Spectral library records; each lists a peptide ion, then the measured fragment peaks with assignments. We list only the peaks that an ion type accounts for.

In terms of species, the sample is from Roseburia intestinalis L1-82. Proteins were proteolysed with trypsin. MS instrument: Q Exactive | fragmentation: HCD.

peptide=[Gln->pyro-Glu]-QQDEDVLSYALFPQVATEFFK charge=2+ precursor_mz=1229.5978
226.118 ... 158 (internal PQ)
240.097 ... 101 (b2)
245.076 ... 222 (internal DE)
294.181 ... 72 (y2)
325.187 ... 162 (internal PQV)
338.098 ... 46 (b3-NH3)
342.093 ... 195 (internal DED-H2O)
355.124 ... 260 (b3)
360.103 ... 409 (internal DED)
396.224 ... 91 (internal PQVA)
435.223 ... 36 (internal LSYA)
441.249 ... 74 (y3)
456.172 ... 45 (a4)
484.167 ... 212 (b4)
570.292 ... 62 (y4)
581.184 ... 231 (b5-H2O)
599.194 ... 999 (b5)
626.314 ... 60 (internal PQVATE)
670.267 ... 124 (a6)
671.339 ... 105 (y5)
680.251 ... 65 (b6-H2O)
698.262 ... 616 (b6)
742.376 ... 129 (y6)
811.345 ... 184 (b7)
841.444 ... 60 (y7)
880.367 ... 76 (b8-H2O)
898.378 ... 43 (b8)
1043.430 ... 78 (b9-H2O)
1066.556 ... 596 (y9)
1132.477 ... 35 (b10)
1213.625 ... 241 (y10)
1326.710 ... 107 (y11)
1397.747 ... 122 (y12)
1560.808 ... 65 (y13)
1647.841 ... 101 (y14)
1760.926 ... 53 (y15)
Chance of being right: 0.99

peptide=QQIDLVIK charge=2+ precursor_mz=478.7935
72.081 ... 362 (Imm-V)
84.045 ... 232 (Imm-Q-NH3)
84.081 ... 246 (Imm-K-NH3)
86.097 ... 999 (Imm-L/I)
101.071 ... 87 (a1)
129.102 ... 311 (y1-H2O)
130.086 ... 155 (y1-NH3)
147.113 ... 307 (y1)
185.165 ... 34 (internal LV-CO)
201.123 ... 36 (internal ID-CO)
213.160 ... 43 (internal LV)
229.118 ... 67 (internal ID)
240.098 ... 130 (b2-NH3)
260.197 ... 129 (y2)
342.202 ... 39 (internal IDL)
359.265 ... 49 (y3)
467.225 ... 49 (b4-H2O)
468.209 ... 37 (b4-NH3)
469.787 ... 138 (prec-H2O++)
472.348 ... 58 (y4)
580.308 ... 74 (b5-H2O)
587.376 ... 96 (y5)
679.377 ... 96 (b6-H2O)
700.460 ... 77 (y6)
Chance of being right: 0.99

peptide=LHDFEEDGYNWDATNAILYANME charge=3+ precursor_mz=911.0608
199.180 ... 235 (internal IL-CO)
207.113 ... 278 (internal YA-CO)
216.098 ... 217 (internal TN)
218.096 ... 431 (internal NM-CO)
227.175 ... 257 (internal IL)
235.108 ... 413 (internal YA)
246.090 ... 471 (internal NM)
249.159 ... 387 (internal LY-CO)
251.150 ... 999 (b2)
277.154 ... 453 (internal LY)
279.101 ... 964 (y2)
287.135 ... 341 (internal ATN)
299.171 ... 309 (internal NAI)
301.129 ... 211 (internal NW)
302.114 ... 182 (internal WD)
349.150 ... 501 (internal YAN)
358.174 ... 253 (internal ATNA)
366.177 ... 519 (b3)
393.143 ... 185 (y3)
462.235 ... 183 (internal LYAN)
610.216 ... 175 (y5-NH3)
642.290 ... 362 (b5)
771.330 ... 269 (b6)
886.355 ... 455 (b7)
931.372 ... 428 (b16-NH3++)
939.882 ... 557 (b16++)
943.379 ... 510 (b8)
1078.445 ... 175 (a9)
1106.441 ... 635 (b9)
1220.484 ... 743 (b10)
1521.587 ... 203 (b12)
Chance of being right: 0.99

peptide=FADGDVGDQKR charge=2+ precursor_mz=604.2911
84.045 ... 69 (Imm-Q-NH3)
84.081 ... 330 (Imm-K-NH3)
101.071 ... 39 (Imm-Q)
112.087 ... 34 (Imm-R-NH3)
120.081 ... 999 (Imm-F)
159.076 ... 41 (internal AD-CO)
175.119 ... 182 (y1)
187.071 ... 35 (internal AD)
191.118 ... 423 (a2)
219.113 ... 222 (b2)
288.082 ... 72 (internal DGD)
334.139 ... 51 (b3)
351.698 ... 47 (y6++)
359.120 ... 41 (internal ADGD)
431.272 ... 124 (y3)
437.723 ... 68 (y8++)
495.236 ... 101 (y9++)
506.189 ... 35 (b5)
530.755 ... 90 (y10++)
702.389 ... 200 (y6)
817.416 ... 54 (y7)
874.437 ... 134 (y8)
989.465 ... 236 (y9)
1060.494 ... 51 (y10)
Chance of being right: 0.99

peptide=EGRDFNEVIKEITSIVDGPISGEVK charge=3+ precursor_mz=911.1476
215.139 ... 116 (internal IT)
242.186 ... 90 (internal IK)
246.181 ... 184 (y2)
371.229 ... 135 (internal IKE)
432.245 ... 125 (y4)
458.201 ... 73 (b4)
472.278 ... 98 (internal KEIT)
474.215 ... 73 (b8++)
519.277 ... 344 (y5)
650.319 ... 204 (b11-H2O++)
659.325 ... 504 (b11++)
715.868 ... 197 (b12++)
729.413 ... 147 (y7)
786.435 ... 789 (y8)
848.353 ... 505 (b7)
857.441 ... 82 (b15-H2O++)
901.463 ... 482 (y9)
919.427 ... 83 (a8)
929.409 ... 77 (b8-H2O)
947.421 ... 634 (b8)
973.496 ... 72 (b17++)
973.998 ... 117 (b17++ iso1)
1000.531 ... 624 (y10)
1032.510 ... 286 (a9)
1042.495 ... 85 (b9-H2O)
1060.506 ... 999 (b9)
1113.615 ... 253 (y11)
1188.600 ... 145 (b10)
1200.646 ... 354 (y12)
1301.695 ... 485 (y13)
1317.652 ... 79 (b11)
1414.783 ... 147 (y14)
1543.821 ... 129 (y15)
Chance of being right: 0.99

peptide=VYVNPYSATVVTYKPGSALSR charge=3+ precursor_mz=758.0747
173.128 ... 94 (internal TV-CO)
175.119 ... 152 (y1)
186.124 ... 98 (internal VN-CO)
201.123 ... 90 (internal TV)
212.103 ... 66 (internal NP)
214.118 ... 162 (internal VN)
233.128 ... 129 (internal PY-CO)
235.144 ... 999 (a2)
245.128 ... 70 (b2-H2O)
261.123 ... 102 (internal PY)
263.139 ... 943 (b2)
348.155 ... 80 (internal PYS)
362.207 ... 91 (b3)
377.182 ... 98 (internal YVN)
476.251 ... 64 (b4)
520.241 ... 66 (internal PYSAT)
687.378 ... 587 (y7)
768.922 ... 102 (y15++)
815.471 ... 158 (y8)
898.981 ... 320 (y17++)
955.998 ... 77 (y18++)
956.504 ... 111 (y18++ iso1)
978.538 ... 150 (y9)
1079.585 ... 361 (y10)
1178.652 ... 290 (y11)
1277.724 ... 92 (y12)
1378.772 ... 111 (y13)
Chance of being right: 0.99